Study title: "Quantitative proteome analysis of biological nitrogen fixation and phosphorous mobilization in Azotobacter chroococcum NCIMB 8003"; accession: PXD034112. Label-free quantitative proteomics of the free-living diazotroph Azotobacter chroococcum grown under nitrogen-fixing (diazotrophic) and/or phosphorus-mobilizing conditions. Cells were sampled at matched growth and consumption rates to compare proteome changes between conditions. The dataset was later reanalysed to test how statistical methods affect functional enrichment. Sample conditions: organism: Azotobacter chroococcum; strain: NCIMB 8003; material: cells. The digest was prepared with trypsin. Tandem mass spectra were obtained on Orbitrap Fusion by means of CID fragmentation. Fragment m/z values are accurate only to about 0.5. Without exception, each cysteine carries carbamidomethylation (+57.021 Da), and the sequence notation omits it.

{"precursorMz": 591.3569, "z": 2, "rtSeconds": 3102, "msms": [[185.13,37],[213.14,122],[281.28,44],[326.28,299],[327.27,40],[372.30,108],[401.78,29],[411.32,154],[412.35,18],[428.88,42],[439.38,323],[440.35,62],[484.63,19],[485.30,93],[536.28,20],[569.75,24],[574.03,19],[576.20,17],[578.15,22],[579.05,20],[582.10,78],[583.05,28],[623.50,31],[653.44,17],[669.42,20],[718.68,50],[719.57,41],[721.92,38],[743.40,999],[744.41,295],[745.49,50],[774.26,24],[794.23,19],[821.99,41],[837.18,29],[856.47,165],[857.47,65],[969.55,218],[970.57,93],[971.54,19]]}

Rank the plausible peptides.
IVIIPEENVR (confidence 99%)

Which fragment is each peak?
| m/z | ion |
|---|---|
| 743.40 | y6 |
| 372.30 | y6^2 |
| 856.47 | y7 |
| 428.88 | y7^2 |
| 969.55 | y8 |
| 485.30 | y8^2 |
| 213.14 | b2 |
| 326.28 | b3 |
| 439.38 | b4 |
| 185.13 | a2 |
| 411.32 | a4 |
| 440.35 | b4 isotope |
| 744.41 | y6 isotope |
| 857.47 | y7 isotope |
| 970.57 | y8 isotope |

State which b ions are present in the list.
b2, b3 and b4.

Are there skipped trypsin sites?
There are none.

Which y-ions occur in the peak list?
y6, y7 and y8.

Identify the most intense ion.
You are looking at y6 at m/z 743.40, which corresponds to the last 6 residues (PEENVR), charge 1+.